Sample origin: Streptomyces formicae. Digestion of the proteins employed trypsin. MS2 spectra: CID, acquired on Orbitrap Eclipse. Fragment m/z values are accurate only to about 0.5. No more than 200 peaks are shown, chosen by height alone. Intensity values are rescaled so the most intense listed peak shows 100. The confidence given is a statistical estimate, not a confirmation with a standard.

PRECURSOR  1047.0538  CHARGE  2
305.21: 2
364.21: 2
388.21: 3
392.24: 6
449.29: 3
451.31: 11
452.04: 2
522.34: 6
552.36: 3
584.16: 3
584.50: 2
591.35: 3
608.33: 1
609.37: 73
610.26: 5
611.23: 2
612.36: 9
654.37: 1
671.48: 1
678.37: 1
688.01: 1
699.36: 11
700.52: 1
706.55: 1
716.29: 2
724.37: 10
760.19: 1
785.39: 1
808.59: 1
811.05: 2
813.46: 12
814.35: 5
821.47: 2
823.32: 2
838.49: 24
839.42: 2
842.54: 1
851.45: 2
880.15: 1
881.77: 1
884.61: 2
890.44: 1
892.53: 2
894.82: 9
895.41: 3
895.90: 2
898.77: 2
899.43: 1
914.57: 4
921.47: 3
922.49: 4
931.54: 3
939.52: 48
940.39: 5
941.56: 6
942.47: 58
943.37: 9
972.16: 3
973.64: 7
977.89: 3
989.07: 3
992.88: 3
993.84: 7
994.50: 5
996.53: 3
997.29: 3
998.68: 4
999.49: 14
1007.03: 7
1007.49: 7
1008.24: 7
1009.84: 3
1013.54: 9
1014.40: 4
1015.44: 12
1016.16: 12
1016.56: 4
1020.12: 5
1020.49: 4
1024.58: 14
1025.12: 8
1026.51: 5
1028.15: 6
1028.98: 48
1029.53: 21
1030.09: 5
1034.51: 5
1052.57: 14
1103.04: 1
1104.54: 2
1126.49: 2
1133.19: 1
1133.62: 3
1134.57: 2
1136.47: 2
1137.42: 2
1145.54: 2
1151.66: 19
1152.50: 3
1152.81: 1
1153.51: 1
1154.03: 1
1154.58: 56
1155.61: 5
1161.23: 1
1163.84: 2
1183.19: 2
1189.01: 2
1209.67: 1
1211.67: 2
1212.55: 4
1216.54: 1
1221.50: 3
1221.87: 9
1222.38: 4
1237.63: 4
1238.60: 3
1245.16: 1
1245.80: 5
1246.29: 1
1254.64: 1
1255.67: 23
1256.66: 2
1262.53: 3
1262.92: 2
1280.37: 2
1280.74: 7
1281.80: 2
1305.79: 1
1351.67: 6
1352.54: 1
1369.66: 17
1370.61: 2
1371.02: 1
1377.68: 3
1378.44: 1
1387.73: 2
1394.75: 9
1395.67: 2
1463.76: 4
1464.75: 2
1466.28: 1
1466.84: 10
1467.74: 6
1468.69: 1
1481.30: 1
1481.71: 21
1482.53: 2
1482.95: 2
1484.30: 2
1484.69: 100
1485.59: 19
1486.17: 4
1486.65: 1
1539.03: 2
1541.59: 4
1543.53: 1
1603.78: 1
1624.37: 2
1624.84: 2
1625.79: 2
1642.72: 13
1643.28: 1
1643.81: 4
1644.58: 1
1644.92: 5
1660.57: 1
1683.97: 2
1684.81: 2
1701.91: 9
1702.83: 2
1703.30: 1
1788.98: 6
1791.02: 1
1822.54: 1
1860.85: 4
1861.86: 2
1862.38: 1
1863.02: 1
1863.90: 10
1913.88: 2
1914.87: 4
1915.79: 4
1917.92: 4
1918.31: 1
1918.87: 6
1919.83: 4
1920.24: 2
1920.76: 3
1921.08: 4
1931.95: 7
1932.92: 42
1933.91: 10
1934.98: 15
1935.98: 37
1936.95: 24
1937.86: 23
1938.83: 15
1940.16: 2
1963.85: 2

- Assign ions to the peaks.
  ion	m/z
b11	1484.69
y3	609.37
b6	942.47
b8	1154.58
y6	939.52
y5	838.49
b9	1255.67
y11	1481.71
y8	1151.66
b11+i	1485.59
b10	1369.66
y7	1052.57
b13	1642.72
b5	813.46
y1	451.31
b4	699.36
b11-H2O	1466.84
y4	724.37
y13	1701.91
a7	1013.54
b3	612.36
y10	1394.75
b6+i	943.37
y9	1280.74
b1	392.24
b10-H2O	1351.67
y3+i	610.26
y7-H2O	1034.51
y12	1644.92
b8+i	1155.61
y6+i	940.39
b5+i	814.35
b9-H2O	1237.63
y6-NH3	922.49
y11-H2O	1463.76
y10-NH3	1377.68
b2	449.29
y8+i	1152.50
y2	552.36
y3-H2O	591.35
y6-H2O	921.47
y8-H2O	1133.62
y11+i	1482.53
y5-NH3	821.47
y13+i	1702.83
y10+i	1395.67
b10+i	1370.61
y13-NH3	1684.81
y5+i	839.42
b13-H2O	1624.84
b9+i	1256.66
y9+i	1281.80
b10-H2O+i	1352.54
b4+i	700.52

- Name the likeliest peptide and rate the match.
  1) (+304.21)-SGYSNEVLTNDGTK(+304.21) 99%

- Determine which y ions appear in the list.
  y1, y2, y3, y4, y5, y6, y7, y8, y9, y10, y11, y12 and y13.

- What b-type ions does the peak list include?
  b1, b2, b3, b4, b5, b6, b8, b9, b10, b11 and b13.

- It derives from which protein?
  Membrane protein (KY5_5047, A0A291QF51), residues 104 to 117.